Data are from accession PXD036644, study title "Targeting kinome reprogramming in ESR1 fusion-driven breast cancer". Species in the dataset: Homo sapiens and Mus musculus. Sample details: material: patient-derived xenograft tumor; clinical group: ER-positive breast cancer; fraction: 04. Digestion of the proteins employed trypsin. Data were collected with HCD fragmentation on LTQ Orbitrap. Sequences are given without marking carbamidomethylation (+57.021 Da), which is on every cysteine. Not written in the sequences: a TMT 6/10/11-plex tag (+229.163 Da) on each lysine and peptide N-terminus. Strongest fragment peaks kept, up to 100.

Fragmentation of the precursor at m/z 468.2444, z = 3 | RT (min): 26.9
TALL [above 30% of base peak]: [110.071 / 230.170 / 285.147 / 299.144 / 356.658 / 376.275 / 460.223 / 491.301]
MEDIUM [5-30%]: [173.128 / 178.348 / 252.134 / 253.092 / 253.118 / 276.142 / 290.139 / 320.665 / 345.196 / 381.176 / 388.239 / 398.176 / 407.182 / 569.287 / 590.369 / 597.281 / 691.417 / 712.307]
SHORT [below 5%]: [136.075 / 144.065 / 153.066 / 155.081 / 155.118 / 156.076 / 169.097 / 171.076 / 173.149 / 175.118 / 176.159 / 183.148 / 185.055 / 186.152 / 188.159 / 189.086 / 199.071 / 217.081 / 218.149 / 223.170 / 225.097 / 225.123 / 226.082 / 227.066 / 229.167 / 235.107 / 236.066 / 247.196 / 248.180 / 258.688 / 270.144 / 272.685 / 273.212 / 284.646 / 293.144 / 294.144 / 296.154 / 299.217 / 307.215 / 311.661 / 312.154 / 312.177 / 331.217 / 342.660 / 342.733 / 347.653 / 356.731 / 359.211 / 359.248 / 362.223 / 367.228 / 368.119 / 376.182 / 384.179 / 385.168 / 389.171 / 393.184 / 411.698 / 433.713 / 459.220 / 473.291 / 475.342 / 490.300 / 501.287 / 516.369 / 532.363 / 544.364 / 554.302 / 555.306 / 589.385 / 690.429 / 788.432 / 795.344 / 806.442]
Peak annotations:
* 110.071 = Imm-H
* 189.086 = int. DT-CO
* 199.071 = int. DT-H2O
* 217.081 = int. DT
* 225.097 = int. DH-CO
* 230.170 = tag ion
* 253.092 = int. DH
* 290.139 = b3-H2O++
* 299.144 = b3++
* 345.196 = b1
* 347.653 = b4-H2O++
* 356.658 = b4++
* 359.248 = y1-NH3
* 368.119 = int. DHD
* 376.275 = y1
* 398.176 = b5-H2O++
* 407.182 = b5++
* 460.223 = b2
* 473.291 = y2-H2O
* 491.301 = y2
* 569.287 = a3
* 590.369 = y3
* 597.281 = b3
* 691.417 = y4
* 712.307 = b4
* 788.432 = y5-H2O
* 795.344 = b5-H2O
* 806.442 = y5
Top hit: DDHDTVDK
Est. probability: 0.99
Modified residues: only the fixed ones
Elemental formula: C53[13C]8H97N13[15N]2O22
Precursor mass error: -2.0 ppm
Matched intensity: 62%
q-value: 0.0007
Measured neutral mass: 1401.711 Da
Specificity: one end was not made by the enzyme
Order not fixed by the main ion series: none